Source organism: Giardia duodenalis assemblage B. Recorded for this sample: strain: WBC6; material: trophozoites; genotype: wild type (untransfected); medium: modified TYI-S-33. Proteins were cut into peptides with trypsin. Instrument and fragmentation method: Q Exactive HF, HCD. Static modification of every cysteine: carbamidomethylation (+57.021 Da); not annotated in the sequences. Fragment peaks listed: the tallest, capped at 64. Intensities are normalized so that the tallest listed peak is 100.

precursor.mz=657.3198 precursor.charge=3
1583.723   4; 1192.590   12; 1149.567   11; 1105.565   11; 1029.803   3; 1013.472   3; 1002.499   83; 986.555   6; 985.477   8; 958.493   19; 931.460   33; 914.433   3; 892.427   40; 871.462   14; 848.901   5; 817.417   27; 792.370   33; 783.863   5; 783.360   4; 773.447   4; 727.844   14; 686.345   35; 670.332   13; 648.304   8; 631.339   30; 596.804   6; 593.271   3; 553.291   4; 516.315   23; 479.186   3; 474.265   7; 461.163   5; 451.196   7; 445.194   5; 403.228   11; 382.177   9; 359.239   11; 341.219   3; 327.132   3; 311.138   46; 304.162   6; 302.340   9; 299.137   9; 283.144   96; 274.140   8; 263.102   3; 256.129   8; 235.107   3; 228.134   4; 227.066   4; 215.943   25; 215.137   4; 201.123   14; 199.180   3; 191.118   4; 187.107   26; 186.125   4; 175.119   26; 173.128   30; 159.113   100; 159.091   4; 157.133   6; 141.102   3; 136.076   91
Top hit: SVSIEDFSFSGKPDDLAR
Confidence: firm
Modifications: none
Error: -2.7 ppm
Explained intensity: 39%
Bond coverage: 13 of 17
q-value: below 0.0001
Stretches of unproven order: S1-V2, G11-K12, P13-D14, L16-A17
Fragment assignments:
y1: 175.119
y3: 359.239
y4: 474.265
y6: 686.345
y8: 871.462
y9: 958.493
y10: 1105.565
y10(2+): 553.291
y11: 1192.590
y11(2+): 596.804
y12(2+): 670.332
y13(2+): 727.844
y14: 1583.723
y14(2+): 792.370
y15(2+): 848.901
y16(2+): 892.427
b2: 187.107
b3: 274.140
y14-H2O(2+): 783.360
y14-NH3(2+): 783.863
b3-H2O: 256.129
a2: 159.113
precursor(2+): 985.477
internal SIED: 445.194
Apparently also in the isolation window: YFANWDIVER, 2+, precursor 656.82. Ions: y2 304.162, b2 311.138, b3 382.177, y3 403.228, y4 516.315, y5 631.339, y6 817.417, y7 931.460, y8 1002.499, y9 1149.567